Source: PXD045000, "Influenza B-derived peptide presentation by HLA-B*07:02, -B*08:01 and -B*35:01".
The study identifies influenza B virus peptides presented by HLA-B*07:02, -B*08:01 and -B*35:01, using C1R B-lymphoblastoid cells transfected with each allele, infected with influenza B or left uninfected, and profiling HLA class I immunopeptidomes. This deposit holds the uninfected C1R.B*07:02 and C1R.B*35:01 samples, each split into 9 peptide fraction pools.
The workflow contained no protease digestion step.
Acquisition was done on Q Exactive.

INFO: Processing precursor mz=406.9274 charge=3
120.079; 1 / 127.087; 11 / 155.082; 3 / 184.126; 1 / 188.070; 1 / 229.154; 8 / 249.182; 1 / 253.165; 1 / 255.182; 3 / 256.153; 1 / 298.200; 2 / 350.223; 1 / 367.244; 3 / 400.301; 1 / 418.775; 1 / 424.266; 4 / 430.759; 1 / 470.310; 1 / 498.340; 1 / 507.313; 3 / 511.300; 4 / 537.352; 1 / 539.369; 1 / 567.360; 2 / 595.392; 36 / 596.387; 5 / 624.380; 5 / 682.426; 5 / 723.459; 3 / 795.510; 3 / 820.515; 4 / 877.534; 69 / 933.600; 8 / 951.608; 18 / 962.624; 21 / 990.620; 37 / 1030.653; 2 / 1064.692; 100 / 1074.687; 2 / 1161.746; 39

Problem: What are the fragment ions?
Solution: 127.087 a2, 155.082 b2, 298.200 y5²⁺, 367.244 y3-H2O, 424.266 b4, 470.310 int(LRLS), 498.340 y4, 537.352 b5, 567.360 int(PLRLS), 595.392 y5, 596.387 a6, 624.380 b6, 682.426 y6, 795.510 y7, 933.600 y8-H2O, 951.608 y8, 1064.692 y9, 1161.746 y10

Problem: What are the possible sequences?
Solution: GPLRLSPLLPR
Assignment confidence: 99%

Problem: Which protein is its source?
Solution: cTAGE family member 2 (CTAGE1, Q96RT6), residues 512 to 522.

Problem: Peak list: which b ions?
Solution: b2, b4, b5 and b6.